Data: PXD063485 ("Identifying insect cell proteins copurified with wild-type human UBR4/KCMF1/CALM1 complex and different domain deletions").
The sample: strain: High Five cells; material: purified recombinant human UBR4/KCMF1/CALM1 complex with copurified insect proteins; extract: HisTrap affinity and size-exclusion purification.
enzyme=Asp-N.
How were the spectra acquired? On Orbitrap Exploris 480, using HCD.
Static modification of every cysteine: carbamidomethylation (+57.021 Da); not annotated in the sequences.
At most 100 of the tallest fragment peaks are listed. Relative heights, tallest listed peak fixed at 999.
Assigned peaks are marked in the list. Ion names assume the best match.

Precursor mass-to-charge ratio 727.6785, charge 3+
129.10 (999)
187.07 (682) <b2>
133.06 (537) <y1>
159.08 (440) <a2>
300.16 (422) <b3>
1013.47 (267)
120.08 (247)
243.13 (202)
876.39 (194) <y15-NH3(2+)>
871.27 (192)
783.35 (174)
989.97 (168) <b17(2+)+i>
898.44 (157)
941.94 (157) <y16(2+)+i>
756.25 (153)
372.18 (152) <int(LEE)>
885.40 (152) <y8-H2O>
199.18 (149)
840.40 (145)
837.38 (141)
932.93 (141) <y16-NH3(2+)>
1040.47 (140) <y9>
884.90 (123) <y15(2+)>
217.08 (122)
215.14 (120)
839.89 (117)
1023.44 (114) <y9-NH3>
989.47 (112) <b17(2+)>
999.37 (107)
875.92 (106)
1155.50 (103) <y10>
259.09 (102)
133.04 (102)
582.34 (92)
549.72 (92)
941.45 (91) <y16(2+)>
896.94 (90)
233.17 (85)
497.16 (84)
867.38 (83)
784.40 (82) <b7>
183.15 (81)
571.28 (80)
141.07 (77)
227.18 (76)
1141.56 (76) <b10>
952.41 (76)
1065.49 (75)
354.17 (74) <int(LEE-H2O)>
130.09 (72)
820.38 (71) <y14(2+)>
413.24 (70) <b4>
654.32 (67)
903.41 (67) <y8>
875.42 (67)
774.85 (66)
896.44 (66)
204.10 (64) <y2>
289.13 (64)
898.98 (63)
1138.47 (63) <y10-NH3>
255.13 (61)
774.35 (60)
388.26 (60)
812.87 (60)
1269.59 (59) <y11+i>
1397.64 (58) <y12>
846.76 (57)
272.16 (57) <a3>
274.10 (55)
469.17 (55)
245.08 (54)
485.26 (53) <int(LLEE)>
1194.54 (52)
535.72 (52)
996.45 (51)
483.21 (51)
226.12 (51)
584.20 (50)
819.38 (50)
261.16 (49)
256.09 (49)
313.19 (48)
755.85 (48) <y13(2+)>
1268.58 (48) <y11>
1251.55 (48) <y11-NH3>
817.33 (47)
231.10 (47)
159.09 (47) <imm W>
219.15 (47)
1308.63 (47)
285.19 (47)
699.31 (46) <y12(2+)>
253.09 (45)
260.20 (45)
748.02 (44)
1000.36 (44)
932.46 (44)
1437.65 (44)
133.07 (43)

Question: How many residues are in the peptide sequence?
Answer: Residues: 19.

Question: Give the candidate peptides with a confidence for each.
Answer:
#1 DALLEELELDHRANGWDAN [confident]

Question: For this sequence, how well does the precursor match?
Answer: Calculated m/z: 727.6784; error: +0.1 ppm.

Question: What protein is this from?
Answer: Ataxin-2-like protein (LOC113495904, A0A7E5VQT9), residues 162 to 180 (other genes whose proteins hold it: 1).

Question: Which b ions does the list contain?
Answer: b2, b3, b4, b7, b10 and b17.

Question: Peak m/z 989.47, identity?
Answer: The annotation at m/z 989.47 is b17(2+), which stands for the first 17 residues (DALLEELELDHRANGWD), charge 2+.